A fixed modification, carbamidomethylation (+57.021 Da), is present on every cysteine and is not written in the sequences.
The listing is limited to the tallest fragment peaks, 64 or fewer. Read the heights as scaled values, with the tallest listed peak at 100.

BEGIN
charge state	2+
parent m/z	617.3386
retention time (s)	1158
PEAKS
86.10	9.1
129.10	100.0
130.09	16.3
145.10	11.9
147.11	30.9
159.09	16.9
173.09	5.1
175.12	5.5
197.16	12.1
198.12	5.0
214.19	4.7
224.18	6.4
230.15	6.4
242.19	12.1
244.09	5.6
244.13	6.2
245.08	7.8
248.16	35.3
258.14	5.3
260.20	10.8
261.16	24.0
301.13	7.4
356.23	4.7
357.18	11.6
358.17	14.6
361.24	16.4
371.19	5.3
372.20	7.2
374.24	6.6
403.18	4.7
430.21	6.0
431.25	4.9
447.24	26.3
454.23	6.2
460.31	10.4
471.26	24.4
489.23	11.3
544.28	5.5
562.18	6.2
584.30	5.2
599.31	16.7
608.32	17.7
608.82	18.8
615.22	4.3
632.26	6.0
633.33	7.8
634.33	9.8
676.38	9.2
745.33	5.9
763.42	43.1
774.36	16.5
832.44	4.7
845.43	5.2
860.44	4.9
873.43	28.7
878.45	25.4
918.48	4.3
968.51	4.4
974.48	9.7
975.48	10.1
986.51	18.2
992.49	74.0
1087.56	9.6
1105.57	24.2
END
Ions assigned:
147.11	y1 +K
248.16	y2 +T
361.24	y3 +L
460.31	y4 +V
676.38	y6 +SE
763.42	y7 +S
878.45	y8 +N[Deamidated]
992.49	y9 +N
1105.57	y10 +I
242.19	b2 +KI
356.23	b3 +N
471.26	b4 +N[Deamidated]
774.36	b7 +SSE
873.43	b8 +V
986.51	b9 +L
1087.56	b10 +T
129.10	y1-H2O
130.09	y1-NH3
230.15	y2-H2O
860.44	y8-H2O
974.48	y9-H2O
224.18	b2-H2O
454.23	b4-NH3
968.51	b9-H2O
214.19	a2
608.82	precursor-NH3++
403.18	int(SSEV)
86.10	imm. L/I
975.48	y9-H2O M+1
Best match: KINN[Deamidated]SSEVLTK
Probability correct: 99%
Other candidates: none close
PTMs: deamidation on N4 | Formula: C52H92N14O20 | Calculated monoisotopic mass: 1232.6612 Da | Share of listed intensity explained: 65% | Precursor neutral mass: 1232.663 Da

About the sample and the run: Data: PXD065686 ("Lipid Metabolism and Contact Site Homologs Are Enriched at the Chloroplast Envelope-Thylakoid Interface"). The sample was obtained from Lathyrus oleraceus. Recorded for this sample: material: chloroplast membrane fraction; extract: sucrose gradient membrane fraction, in-gel tryptic digest. The protein sample was treated with trypsin for digestion. Instrument | Orbitrap Eclipse.